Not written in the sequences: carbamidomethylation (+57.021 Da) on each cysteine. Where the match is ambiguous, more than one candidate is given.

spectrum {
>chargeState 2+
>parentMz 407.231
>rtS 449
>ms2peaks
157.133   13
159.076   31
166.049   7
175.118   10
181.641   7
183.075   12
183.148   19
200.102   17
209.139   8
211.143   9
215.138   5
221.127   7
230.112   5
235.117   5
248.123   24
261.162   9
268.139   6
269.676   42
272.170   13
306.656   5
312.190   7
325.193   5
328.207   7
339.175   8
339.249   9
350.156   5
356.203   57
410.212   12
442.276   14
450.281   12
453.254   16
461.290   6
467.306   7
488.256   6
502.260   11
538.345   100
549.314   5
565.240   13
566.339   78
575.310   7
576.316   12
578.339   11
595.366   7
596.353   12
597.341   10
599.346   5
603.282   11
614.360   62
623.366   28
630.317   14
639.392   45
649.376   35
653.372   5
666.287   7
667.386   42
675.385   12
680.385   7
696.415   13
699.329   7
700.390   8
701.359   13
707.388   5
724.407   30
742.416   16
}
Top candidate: AQRPITGA, 99%
Modifications: none | Matched intensity: 62% | Bonds covered: 7 of 7 | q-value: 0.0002 | Neutral mass: 812.447 Da | Stretches of unproven order: none
Fragment annotation:
mz,ion
248.123,y(3)
614.360,y(6)
742.416,y(7)
200.102,b(2)
356.203,b(3)
453.254,b(4)
566.339,b(5)
667.386,b(6)
724.407,b(7)
230.112,y(3)-H2O
596.353,y(6)-H2O
183.075,b(2)-NH3
339.175,b(3)-NH3
549.314,b(5)-NH3
649.376,b(6)-H2O
325.193,b(6)-H2O²⁺
328.207,a(3)
538.345,a(5)
639.392,a(6)
696.415,a(7)
159.076,int. TG
183.148,int. PI-CO
211.143,int. PI
215.138,int. IT
312.190,int. PIT

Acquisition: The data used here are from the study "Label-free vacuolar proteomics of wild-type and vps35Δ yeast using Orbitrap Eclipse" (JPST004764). The material is from Saccharomyces cerevisiae. Sample conditions: strain: BY4741; material: isolated vacuoles; genotype: wild type; time: stationary phase. Enzyme: trypsin. The fragmentation method was HCD, and the measurements were made on Orbitrap Eclipse.